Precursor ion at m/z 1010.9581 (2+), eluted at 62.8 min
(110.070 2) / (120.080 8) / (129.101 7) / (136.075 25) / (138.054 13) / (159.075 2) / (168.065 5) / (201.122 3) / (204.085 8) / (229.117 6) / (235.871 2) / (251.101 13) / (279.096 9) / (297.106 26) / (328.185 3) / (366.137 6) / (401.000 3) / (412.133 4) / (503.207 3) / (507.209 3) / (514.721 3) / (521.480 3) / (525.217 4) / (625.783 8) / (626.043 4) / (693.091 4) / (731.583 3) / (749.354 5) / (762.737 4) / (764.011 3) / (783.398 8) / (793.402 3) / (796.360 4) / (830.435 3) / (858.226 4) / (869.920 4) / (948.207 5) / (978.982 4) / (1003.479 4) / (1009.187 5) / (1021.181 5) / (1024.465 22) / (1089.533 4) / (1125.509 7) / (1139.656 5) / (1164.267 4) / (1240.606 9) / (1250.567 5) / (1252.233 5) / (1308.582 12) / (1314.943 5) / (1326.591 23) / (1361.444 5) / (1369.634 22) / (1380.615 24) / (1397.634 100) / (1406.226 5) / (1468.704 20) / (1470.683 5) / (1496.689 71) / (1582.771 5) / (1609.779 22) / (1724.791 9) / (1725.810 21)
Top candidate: FSEEFRVETSNAVLDYD
ID confidence: 0.99
Also possible: none
Modifications: none
Precursor mass error: -2.2 ppm
Explained intensity: 66%
Backbone bonds with an ion: 8 of 16
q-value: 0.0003
Taxon: Bos taurus
Precursor neutral mass: 2019.902 Da
Marked peaks: y2 = 297.106; y3 = 412.133; y4 = 525.217; b6 = 796.360; b8 = 1024.465; b9 = 1125.509; b11 = 1326.591; b12 = 1397.634; b13 = 1496.689; b14 = 1609.779; b15 = 1724.791; y2-H2O = 279.096; y4-H2O = 507.209; b11-H2O = 1308.582; b12-NH3 = 1380.615; a12 = 1369.634; a13 = 1468.704; int VE-CO = 201.122; int VE = 229.117; int VLD = 328.185; imm(F) = 120.080; imm(Y) = 136.075

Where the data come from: The sample was obtained from Bos taurus. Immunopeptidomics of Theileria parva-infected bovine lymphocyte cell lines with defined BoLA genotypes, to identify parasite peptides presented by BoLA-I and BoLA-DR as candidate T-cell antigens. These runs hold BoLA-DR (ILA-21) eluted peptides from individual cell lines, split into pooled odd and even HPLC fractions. The spectra come from peptides that were not subjected to protease digestion.